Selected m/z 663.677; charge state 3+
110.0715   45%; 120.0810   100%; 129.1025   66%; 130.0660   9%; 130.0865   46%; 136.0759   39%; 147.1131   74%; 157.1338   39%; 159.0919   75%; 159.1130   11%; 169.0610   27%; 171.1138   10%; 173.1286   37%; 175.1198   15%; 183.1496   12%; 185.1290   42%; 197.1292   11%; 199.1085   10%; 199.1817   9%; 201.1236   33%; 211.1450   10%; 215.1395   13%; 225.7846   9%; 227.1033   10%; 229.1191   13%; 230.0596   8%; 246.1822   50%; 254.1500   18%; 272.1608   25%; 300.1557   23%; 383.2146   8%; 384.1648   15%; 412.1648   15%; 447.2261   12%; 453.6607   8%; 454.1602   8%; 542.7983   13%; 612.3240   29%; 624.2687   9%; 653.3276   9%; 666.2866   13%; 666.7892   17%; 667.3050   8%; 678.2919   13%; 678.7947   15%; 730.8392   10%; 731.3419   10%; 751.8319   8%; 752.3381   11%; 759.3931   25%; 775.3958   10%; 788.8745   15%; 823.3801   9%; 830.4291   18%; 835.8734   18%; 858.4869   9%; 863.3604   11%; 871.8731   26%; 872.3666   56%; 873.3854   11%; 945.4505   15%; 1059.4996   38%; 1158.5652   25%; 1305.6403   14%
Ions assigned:
ion	m/z
y3 +HRA	383.2146
y6 +GTA	612.3240
y7 +F	759.3931
y8 +A	830.4291
y9 +D	945.4505
y10 +N	1059.4996
y11 +V	1158.5652
y12 +F	1305.6403
y12 2+	653.3276
b2 +LA	185.1290
b3 +S	272.1608
b3-H2O	254.1500
a2	157.1338
int LAD	300.1557
int ADLF	447.2261
imm(H)	110.0715
imm(F)	120.0810
ID: LASLADLFVNDAFGTAHRA
Est. probability: 99%
Modified residues: none
Chemical formula: C89H137N25O27
Intensity explained: 34%
Precursor neutral mass: 1988.009 Da
Order taken from the database: L1-A2, L4-L7, G14-A16, H17-A19

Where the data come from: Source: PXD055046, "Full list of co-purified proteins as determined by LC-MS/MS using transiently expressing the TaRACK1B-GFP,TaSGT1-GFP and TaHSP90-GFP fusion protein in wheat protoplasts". Sample species: Triticum aestivum. The sample: material: protoplasts; genotype: transient expression of TaSGT1-GFP; treatment: bait TaSGT1-GFP; time: 16 h after transfection; extract: immunoprecipitation eluate. Protease used: trypsin. Fragmentation method: HCD.